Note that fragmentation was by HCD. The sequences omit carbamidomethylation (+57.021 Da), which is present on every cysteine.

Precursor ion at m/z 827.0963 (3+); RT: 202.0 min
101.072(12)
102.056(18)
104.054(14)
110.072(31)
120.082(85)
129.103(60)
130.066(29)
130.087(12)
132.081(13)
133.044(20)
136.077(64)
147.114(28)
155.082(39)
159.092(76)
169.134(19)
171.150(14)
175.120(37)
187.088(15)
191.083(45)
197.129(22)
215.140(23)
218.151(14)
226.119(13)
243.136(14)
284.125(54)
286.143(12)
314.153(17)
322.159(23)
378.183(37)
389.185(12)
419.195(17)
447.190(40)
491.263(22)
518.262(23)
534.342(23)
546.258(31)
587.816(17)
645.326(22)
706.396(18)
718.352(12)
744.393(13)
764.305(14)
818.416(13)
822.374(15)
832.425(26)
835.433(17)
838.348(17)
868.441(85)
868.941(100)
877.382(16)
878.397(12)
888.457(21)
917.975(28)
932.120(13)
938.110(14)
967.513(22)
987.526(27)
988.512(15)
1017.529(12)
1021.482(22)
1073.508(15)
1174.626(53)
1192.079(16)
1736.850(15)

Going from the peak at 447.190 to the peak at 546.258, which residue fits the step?
The gap comes to 99.068. The residue that fits is valine (V), residue mass 99.068.

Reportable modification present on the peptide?
None.

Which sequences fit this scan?
PGEYVVVPSTFEPNKEGDFVLR
Match confidence: 0.99
Other contenders: none

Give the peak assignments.
y1 175.12; y4 534.34; y6 706.40; y7 835.43; y10 1174.63; y10(2+) 587.82; y15(2+) 868.44; y16(2+) 917.98; y17(2+) 967.51; b2 155.08; b3 284.13; b4 447.19; b5 546.26; b6 645.33; b7 744.39; y7-17 818.42; a4 419.20; a5 518.26; internal-PST 286.14; immonium E 102.06; immonium F 120.08; immonium Y 136.08; y15(2+)+i 868.94

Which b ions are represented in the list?
b2, b3, b4, b5, b6 and b7.

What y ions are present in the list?
y1, y4, y6, y7, y10, y15, y16 and y17.

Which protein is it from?
Calpain-1 catalytic subunit (CAPN1, P07384), residues 491 to 512.